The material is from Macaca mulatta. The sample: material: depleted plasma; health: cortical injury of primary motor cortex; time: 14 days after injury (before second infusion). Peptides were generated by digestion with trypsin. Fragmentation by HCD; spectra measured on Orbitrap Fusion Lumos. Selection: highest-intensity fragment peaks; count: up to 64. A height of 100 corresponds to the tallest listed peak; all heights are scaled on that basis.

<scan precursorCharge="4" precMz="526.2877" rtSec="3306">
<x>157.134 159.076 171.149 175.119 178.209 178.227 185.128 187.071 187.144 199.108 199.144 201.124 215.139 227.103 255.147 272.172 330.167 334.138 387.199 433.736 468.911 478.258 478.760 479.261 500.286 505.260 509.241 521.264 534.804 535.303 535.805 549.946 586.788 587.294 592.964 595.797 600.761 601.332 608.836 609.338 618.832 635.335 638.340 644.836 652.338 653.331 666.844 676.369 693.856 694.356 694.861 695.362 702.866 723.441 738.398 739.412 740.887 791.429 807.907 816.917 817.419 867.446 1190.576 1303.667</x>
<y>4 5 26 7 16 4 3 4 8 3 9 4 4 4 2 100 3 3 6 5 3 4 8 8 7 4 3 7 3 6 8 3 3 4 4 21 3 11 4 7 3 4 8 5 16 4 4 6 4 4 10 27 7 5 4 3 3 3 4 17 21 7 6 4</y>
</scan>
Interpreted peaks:
ion	m/z
y1	175.12
y2	272.17
y3	387.20
y4	500.29
y5	601.33
y17^3	635.34
b2	199.14
b13^2	694.86
y2-17	255.15
a2	171.15
TLD internal	330.17
Proposed sequence: VVPEGVKRESYSGITLDPR
Assignment confidence: 0.90
Chemical formula: C92H152N26O30
Calculated monoisotopic mass: 2101.1168 Da
Error: +2.3 ppm
Backbone bonds with an ion: 7 of 18
Measured neutral mass: 2101.122 Da